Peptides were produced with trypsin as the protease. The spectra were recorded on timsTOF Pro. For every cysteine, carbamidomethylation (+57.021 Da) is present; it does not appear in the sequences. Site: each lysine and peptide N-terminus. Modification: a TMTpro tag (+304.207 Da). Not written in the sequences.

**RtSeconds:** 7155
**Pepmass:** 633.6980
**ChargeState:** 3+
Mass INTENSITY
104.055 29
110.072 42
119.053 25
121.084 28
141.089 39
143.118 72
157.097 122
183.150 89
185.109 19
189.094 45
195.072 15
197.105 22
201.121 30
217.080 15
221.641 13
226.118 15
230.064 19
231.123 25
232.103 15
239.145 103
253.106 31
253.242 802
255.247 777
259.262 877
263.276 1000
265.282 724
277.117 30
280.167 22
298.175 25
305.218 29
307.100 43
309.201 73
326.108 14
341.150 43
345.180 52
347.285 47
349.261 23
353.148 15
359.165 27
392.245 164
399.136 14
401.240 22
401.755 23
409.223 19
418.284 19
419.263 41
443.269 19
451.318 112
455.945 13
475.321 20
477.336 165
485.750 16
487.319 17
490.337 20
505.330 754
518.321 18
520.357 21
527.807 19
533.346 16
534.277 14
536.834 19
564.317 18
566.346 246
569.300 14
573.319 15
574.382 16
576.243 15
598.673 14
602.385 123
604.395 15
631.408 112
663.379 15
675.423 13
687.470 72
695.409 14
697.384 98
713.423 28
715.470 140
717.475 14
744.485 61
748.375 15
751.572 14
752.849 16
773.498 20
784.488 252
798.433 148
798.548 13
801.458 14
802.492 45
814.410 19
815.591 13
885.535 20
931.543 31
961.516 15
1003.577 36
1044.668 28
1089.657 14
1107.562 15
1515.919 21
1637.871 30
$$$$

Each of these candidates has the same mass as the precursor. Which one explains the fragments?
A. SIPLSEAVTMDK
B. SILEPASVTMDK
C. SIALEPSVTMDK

Answer: A

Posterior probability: 99%
Peaks accounted for:
505.330,b2
784.488,b5-H2O
566.346,y2
477.336,a2
392.245,b1
798.433,y4
715.470,b4
602.385,b3
451.318,y1
697.384,y3
687.470,a4
802.492,b5
931.543,b6
104.055,Imm-M
298.175,internal-PLS
280.167,internal-PLS-H2O
487.319,b2-H2O
574.382,a3